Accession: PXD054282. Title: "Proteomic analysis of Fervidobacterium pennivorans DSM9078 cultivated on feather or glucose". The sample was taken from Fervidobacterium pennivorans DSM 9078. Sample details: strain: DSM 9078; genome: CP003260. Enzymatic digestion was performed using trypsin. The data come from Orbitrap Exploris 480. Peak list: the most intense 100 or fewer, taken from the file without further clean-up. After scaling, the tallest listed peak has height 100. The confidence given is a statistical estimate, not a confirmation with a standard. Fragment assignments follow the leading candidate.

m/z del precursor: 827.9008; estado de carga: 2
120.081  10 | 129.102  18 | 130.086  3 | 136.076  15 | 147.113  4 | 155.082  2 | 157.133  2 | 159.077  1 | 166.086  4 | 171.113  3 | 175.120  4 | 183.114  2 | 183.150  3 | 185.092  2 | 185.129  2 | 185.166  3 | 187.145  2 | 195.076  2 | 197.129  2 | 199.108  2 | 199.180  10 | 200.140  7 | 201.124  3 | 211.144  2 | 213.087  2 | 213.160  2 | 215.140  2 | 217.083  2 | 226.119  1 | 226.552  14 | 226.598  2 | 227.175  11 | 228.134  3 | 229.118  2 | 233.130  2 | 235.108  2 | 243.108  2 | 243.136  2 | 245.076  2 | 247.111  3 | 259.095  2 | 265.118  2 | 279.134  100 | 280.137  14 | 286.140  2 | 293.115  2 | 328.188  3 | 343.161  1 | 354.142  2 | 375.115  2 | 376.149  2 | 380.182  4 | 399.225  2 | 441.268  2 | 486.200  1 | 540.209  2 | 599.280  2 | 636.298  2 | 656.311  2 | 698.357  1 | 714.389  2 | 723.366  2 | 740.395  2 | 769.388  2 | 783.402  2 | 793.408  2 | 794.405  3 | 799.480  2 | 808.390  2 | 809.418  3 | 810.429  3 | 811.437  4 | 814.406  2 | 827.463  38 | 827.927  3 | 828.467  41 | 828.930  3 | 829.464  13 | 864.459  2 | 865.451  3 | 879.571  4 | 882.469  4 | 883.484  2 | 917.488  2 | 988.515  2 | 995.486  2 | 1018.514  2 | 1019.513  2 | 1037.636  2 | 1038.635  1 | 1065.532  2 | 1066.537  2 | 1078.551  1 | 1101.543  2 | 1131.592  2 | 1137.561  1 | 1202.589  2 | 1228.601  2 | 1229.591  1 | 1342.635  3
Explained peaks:
y2+ +PY 279.134
y3+ +T 380.182
b2+ +IL 227.175
b4+ +VD 441.268
b8+ 740.395
b9+ +A 811.437
b10+ +A 882.469
b8-NH3+ 723.366
b9-NH3+ 794.405
b10-H2O+ 864.459
b10-NH3+ 865.451
a2+ 199.180
int TP-CO 171.113
int LV-CO 185.166
int TP 199.108
int LV 213.160
int AY 235.108
int AGN 243.108
int YE-CO 265.118
int VDA 286.140
int YE 293.115
int LVD 328.188
int VDAG 343.161
int LVDA 399.225
immonium Y 136.076
y2+ isotope 280.137
Proposed peptide: ILVDAGNGAAYETTPY
Match confidence: very strong, 99%
Monoisotopic mass: 1653.7886 Da; Precursor mass error: -0.9 ppm; Explained intensity: 41%; From protein: Phosphoglucosamine mutase (glmM, H9UDB5); Organism: Fervidobacterium pennivorans; Termini: one end was not made by the enzyme; Residues the ladder does not order: V3-D4, A5-G8, Y11-T13, P15-Y16